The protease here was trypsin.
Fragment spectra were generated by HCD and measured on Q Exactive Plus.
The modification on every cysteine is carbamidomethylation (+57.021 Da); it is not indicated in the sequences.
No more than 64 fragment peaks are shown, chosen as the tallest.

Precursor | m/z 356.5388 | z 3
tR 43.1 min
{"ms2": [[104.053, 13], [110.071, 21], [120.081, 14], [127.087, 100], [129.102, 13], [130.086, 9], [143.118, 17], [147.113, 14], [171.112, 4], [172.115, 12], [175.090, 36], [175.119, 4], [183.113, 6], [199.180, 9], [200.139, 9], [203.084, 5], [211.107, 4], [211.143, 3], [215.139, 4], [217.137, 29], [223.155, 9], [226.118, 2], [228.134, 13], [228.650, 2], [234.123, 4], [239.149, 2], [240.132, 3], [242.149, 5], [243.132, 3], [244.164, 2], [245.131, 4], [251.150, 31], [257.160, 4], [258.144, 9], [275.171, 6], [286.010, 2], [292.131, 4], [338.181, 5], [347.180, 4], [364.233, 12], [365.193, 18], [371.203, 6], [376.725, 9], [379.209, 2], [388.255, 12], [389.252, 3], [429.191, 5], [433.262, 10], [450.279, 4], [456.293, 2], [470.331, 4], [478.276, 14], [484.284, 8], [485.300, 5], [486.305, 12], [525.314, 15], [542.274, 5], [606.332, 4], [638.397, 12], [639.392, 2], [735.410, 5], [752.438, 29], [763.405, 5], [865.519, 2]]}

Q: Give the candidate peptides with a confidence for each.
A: AMINLHIQK
P(correct): 0.99

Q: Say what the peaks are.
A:
104.05: immonium M
110.07: immonium H
129.10: y1-18
130.09: y1-17
147.11: y1
175.09: a2
203.08: b2
257.16: y2-18
258.14: y2-17
275.17: y2
364.23: int LHI
365.19: int NLH
376.73: y6(2+)
379.21: int HIQ
388.26: y3
433.26: y7(2+)
478.28: int INLH
525.31: y4
638.40: y5
735.41: y6-17
752.44: y6
865.52: y7